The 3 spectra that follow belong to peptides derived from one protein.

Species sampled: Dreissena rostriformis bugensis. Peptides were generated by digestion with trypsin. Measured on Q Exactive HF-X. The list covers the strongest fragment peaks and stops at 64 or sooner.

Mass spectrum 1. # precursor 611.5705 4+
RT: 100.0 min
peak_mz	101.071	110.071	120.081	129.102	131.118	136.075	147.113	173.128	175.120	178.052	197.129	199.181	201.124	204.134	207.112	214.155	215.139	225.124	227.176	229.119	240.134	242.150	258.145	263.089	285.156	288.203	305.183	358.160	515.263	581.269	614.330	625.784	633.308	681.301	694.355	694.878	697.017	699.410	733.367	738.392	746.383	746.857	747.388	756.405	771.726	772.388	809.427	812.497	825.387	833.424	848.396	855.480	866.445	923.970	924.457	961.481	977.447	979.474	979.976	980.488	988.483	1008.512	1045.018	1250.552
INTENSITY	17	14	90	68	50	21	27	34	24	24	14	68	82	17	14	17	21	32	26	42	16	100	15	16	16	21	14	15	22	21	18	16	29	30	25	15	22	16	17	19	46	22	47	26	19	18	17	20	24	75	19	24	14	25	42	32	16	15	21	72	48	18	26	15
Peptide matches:
* IQLLEDDLDRTQQKLEEATGK (99%)
Assignments: y(1) 147.11, y(2) 204.13, y(3) 305.18, y(7) 747.39, y(12)++ 694.88, y(15)++ 866.45, y(16)++ 923.97, y(17)++ 988.48, y(18)++ 1045.02, y(18)+++ 697.02, b(2) 242.15, y(1)-H2O 129.10, y(17)-H2O++ 979.47, y(17)-NH3++ 979.98, b(2)-NH3 225.12, a(2) 214.16, internal LED 358.16, Imm-Q 101.07

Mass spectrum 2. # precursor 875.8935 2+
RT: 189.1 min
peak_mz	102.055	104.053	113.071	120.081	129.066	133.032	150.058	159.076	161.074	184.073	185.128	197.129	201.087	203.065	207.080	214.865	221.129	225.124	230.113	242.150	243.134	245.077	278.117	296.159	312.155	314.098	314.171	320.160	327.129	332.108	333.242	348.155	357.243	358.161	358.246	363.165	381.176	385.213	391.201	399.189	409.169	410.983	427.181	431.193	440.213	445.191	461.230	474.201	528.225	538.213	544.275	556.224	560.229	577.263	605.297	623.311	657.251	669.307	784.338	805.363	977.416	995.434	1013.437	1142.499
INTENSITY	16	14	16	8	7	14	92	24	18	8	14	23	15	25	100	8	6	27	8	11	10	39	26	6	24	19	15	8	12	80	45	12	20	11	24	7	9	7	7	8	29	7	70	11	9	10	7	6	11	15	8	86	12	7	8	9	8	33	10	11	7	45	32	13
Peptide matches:
* [Gln->pyro-Glu]-QISDELDQTFAELAGM (99%)
Assignments: y(1) 150.06, y(2) 207.08, y(3) 278.12, y(4) 391.20, b(2) 225.12, b(3) 312.16, b(4) 427.18, b(5) 556.22, b(6) 669.31, b(7) 784.34, b(9) 1013.44, b(4)-H2O 409.17, b(5)-H2O 538.21, b(9)-H2O 995.43, b(10)-H2O 1142.50, a(2) 197.13, a(4) 399.19, internal AG 129.07, internal LA 185.13, internal AE 201.09, internal SD 203.07, internal QT 230.11, internal LAG 242.15, internal EL 243.13, internal DE 245.08, internal AEL-H2O 296.16, internal SDE-H2O 314.10, internal AEL 314.17, internal TFA 320.16, internal SDE 332.11, internal FAE 348.16, internal DEL 358.16, internal ISDE 445.19, Imm-E 102.06, Imm-M 104.05, Imm-F 120.08

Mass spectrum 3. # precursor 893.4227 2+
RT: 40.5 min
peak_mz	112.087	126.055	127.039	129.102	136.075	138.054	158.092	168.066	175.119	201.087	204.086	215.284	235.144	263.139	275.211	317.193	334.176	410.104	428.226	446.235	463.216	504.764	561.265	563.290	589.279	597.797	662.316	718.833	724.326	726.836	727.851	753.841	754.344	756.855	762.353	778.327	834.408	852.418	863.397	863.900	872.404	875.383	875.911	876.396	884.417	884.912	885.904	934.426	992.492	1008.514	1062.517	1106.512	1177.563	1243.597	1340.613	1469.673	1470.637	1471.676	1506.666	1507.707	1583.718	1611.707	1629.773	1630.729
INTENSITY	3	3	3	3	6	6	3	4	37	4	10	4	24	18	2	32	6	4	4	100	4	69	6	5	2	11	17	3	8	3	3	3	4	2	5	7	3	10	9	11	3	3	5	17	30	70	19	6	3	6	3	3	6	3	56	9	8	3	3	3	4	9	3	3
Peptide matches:
* YVAEEADRKYDEAAR (99%)
Assignments: y(1) 175.12, y(3) 317.19, y(4) 446.24, y(5) 561.27, y(6) 724.33, y(7) 852.42, y(8) 1008.51, y(8)++ 504.76, y(10)++ 597.80, y(11)++ 662.32, y(12)++ 726.84, y(13)++ 762.35, b(2) 263.14, b(3) 334.18, b(4) 463.22, b(7) 778.33, b(8) 934.43, b(9) 1062.52, b(11) 1340.61, b(12) 1469.67, b(14) 1611.71, y(1)-NH3 158.09, y(4)-H2O 428.23, y(7)-H2O 834.41, y(9)-NH3 1106.51, y(10)-NH3 1177.56, y(10)-NH3++ 589.28, y(13)-NH3 1506.67, y(13)-NH3++ 753.84, a(2) 235.14, precursor-H2O++ 884.42, precursor-NH3++ 884.91, internal AE 201.09, internal DRKY 563.29, Imm-R-NH3 112.09, Imm-Y 136.08, y(13)-NH3++ isotope 754.34

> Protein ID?
Tropomyosin (DPMN_114642, A0A9D4QRY0, Dreissena polymorpha).

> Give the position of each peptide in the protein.
IQLLEDDLDRTQQKLEEATGK (92-112), YVAEEADRKYDEAAR (153-167), QISDELDQTFAELAGM (269-284).

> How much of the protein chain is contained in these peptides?
Coverage: 52 of 284 residues, 18%.